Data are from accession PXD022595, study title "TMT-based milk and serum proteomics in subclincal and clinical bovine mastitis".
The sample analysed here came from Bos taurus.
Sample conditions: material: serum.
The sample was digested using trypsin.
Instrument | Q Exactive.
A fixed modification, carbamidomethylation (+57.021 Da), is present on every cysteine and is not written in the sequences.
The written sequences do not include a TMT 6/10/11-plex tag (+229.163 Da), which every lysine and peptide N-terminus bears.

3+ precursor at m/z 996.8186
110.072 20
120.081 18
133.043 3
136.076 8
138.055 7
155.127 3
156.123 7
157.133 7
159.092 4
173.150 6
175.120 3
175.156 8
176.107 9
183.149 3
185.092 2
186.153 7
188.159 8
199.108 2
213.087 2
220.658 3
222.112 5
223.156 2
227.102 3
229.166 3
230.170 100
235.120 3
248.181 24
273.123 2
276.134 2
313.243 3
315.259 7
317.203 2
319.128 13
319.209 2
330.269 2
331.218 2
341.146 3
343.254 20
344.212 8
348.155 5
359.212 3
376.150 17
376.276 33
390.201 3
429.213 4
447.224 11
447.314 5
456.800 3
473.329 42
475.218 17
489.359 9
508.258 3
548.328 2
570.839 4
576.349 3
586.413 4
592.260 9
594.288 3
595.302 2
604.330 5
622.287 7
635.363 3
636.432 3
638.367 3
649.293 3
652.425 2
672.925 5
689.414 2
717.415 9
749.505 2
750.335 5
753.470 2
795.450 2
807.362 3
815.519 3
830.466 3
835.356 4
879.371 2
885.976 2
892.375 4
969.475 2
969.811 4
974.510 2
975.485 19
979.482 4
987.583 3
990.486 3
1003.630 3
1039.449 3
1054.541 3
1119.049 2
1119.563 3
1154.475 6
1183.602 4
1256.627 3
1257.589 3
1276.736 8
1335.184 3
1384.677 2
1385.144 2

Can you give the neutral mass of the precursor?
It comes to 2987.434 Da, via (m/z − 1.00728) × 3.

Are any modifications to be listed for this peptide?
Yep: oxidation on M18.

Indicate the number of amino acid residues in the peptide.
The peptide is 22 residues long.

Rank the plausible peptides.
CSDGWGFDATTLDEHGNM[Oxidation]LFLK
Estimated probability: 98%

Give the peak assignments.
110.07 (immonium H), 120.08 (immonium F), 133.04 (immonium C(cam)), 159.09 (immonium W), 230.17 (tag ion), 376.28 (y1+), 390.20 (b1+), 489.36 (y2+), 592.26 (b3+), 636.43 (y3+), 649.29 (b4+), 749.51 (y4+), 807.36 (a5+), 835.36 (b5+), 892.38 (b6+), 975.49 (y15++), 1039.45 (b7+), 1154.48 (b8+), 1256.63 (y20++)

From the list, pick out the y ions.
y1, y2, y3, y4, y15 and y20.